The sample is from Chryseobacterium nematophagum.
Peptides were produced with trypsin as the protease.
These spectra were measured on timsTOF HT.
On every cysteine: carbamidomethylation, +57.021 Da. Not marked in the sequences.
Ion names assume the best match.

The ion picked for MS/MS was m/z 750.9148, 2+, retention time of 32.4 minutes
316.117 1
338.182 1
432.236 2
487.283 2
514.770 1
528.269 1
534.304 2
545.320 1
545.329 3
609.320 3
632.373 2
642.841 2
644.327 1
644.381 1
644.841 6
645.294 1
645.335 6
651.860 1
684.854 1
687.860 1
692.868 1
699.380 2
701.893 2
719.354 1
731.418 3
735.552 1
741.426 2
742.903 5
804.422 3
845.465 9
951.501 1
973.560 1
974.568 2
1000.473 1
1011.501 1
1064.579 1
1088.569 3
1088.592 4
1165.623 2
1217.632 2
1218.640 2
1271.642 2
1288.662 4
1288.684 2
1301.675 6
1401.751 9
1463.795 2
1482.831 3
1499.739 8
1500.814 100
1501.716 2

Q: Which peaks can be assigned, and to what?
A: 432.236 [y3 +WAR] | 545.320 [y4 +I] | 644.381 [y5 +V] | 731.418 [y6 +S] | 845.465 [y7 +N] | 973.560 [y8 +K] | 487.283 [y8²⁺] | 1088.592 [y9 +D] | 1217.632 [y10 +E] | 609.320 [y10²⁺] | 1288.662 [y11 +A] | 644.841 [y11²⁺] | 1401.751 [y12 +L] | 528.269 [b5] | 1271.642 [y11-NH3] | 692.868 [y12-NH3²⁺] | 1500.814 [parent] | 316.117 [internal AED] | 1218.640 [y10 iso1]

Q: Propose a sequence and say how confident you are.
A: VLAEDKNSVIWAR
Confidence: secure, 99%

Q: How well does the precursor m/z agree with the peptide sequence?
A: Calculated m/z: 750.9121; error: +3.6 ppm.

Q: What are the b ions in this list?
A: b5.

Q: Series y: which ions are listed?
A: y3, y4, y5, y6, y7, y8, y9, y10, y11 and y12.